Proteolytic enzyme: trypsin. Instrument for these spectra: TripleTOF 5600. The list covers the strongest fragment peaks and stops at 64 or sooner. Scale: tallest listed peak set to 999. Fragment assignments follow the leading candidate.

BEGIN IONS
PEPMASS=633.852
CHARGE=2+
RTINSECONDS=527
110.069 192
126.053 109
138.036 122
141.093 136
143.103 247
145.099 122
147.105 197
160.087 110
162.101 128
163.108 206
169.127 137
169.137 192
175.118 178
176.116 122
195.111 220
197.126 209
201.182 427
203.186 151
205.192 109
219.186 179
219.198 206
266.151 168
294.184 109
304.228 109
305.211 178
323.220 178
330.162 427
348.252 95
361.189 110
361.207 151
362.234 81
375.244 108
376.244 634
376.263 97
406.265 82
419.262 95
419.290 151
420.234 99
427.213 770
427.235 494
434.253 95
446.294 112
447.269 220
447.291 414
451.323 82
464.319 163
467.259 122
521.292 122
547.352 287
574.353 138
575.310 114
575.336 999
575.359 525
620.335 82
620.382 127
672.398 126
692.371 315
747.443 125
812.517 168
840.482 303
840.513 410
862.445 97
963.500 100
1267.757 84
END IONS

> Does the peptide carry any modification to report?
Yes. Modification(s): an iTRAQ 8-plex tag on the N-terminus.

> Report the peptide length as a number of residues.
Residues: 10.

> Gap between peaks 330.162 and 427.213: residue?
The peaks are 97.051 apart, matching proline (P) with residue mass 97.053.

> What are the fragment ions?
- intact tag, 305.21
- y3, 330.16
- a1, 348.25
- b1, 376.24
- a2, 419.29
- y4, 427.21
- b2, 447.29
- a3, 547.35
- b3, 575.34
- b4, 672.40
- y7, 692.37
- b6, 840.48

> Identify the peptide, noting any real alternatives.
1. (+304.21)-AAQPPAPPVD (confidence 98%)

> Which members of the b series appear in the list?
b1, b2, b3, b4 and b6.